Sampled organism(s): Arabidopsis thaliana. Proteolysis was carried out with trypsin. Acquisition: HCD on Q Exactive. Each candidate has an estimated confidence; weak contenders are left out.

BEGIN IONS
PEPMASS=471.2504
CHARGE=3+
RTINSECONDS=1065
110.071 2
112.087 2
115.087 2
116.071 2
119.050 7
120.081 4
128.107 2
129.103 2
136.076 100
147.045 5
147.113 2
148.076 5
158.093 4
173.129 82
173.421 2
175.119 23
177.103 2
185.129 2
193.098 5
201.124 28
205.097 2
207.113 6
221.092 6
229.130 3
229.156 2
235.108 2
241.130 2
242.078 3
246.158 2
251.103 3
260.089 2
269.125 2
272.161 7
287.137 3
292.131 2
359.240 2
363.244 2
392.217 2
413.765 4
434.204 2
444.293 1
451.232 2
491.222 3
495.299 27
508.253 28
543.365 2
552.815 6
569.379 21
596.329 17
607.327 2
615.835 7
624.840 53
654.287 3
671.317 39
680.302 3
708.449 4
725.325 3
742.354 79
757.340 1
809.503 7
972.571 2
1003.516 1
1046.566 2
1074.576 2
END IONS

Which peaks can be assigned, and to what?
175.119 -> y1 +R, 246.158 -> y2 +A, 359.240 -> y3 +L, 569.379 -> y5 +PL, 363.244 -> y6^2 +R, 413.765 -> y7^2 +T, 495.299 -> y8^2 +Y, 552.815 -> y9^2 +D, 596.329 -> y10^2 +S, 624.840 -> y11^2 +G, 221.092 -> b2 +YG, 158.093 -> y1-NH3, 229.130 -> y2-NH3, 708.449 -> y6-NH3, 809.503 -> y7-NH3, 972.571 -> y8-NH3, 615.835 -> y11-H2O^2, 193.098 -> a2, 185.129 -> int(LA), 242.078 -> int(GSD-H2O), 260.089 -> int(GSD), 112.087 -> imm R-NH3, 136.076 -> imm Y

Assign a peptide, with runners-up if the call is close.
YGSDYTRPLLAR [near certain]

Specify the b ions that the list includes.
b2.

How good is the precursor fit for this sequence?
Expected m/z 471.2491; deviation +2.7 ppm.

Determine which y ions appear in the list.
y1, y2, y3, y5, y6, y7, y8, y9, y10 and y11.